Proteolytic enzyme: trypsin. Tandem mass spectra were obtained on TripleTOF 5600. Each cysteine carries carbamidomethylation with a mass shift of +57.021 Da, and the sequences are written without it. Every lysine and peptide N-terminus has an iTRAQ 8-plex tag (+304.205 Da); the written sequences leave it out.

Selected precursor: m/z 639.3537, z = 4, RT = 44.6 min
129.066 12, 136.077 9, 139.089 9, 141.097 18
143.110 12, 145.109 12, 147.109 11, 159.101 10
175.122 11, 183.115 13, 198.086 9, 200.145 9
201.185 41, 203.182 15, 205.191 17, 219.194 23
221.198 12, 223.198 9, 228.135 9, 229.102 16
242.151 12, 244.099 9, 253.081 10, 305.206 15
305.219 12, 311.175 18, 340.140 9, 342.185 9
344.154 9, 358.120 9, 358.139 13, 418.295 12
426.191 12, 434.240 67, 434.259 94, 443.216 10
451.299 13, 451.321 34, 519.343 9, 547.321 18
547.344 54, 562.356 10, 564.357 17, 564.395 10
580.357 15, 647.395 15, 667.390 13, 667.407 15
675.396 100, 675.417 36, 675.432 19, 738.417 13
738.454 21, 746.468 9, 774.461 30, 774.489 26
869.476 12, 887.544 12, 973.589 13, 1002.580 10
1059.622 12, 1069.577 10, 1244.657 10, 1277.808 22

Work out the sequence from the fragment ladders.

The neutral mass of the precursor (m/z 639.3537, 4+) is 2553.386 Da.

Stepping through the y ions from the C-terminus, beginning from water plus a proton (19.018):
y1 451.321: +432.303 = K(+304.21)
y2 580.357: +129.036 = E
y3 667.390: +87.033 = S
y4 738.417: +71.027 = A
y5 869.476: +131.059 = M
y7 1069.577: +200.101 = a gap that may be L/I + S, or T + V (this step gives no order)
Taking the last y ion from MH+ leaves 1484.82 = a gap of unknown composition

Reading the b ions from the N-terminus, with a proton (1.007) as the start:
b1 434.259: +433.252 = E with the terminal +304.21
b2 547.344: +113.085 = L/I
b3 675.396: +128.052 = Q
b4 774.461: +99.065 = V
b5 887.544: +113.083 = L/I
b6 1002.580: +115.036 = D

From b 1002.580, y 1069.577 and the neutral mass: 483.24 = a gap of unknown composition

These steps get as far as ELQVLD(483.24 Da)(200.101 Da)MASEK, leaving the gaps open. L is written for L/I.

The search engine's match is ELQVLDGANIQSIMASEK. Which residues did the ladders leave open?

GANIQ accounts for the 483.24 gap (calc. 483.244).
SI accounts for the 200.101 gap (calc. 200.116).
Peptide mass: 2553.393 Da (calculated).

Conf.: firm, 99%
Assignments: {"y1": 451.32, "y2": 580.36, "y3": 667.39, "y4": 738.42, "y5": 869.48, "y7": 1069.58, "b1": 434.26, "b2": 547.34, "b3": 675.40, "b4": 774.46, "b5": 887.54, "b6": 1002.58, "b9": 1244.66, "y2-18": 562.36, "a2": 519.34, "a3": 647.40, "a4": 746.47}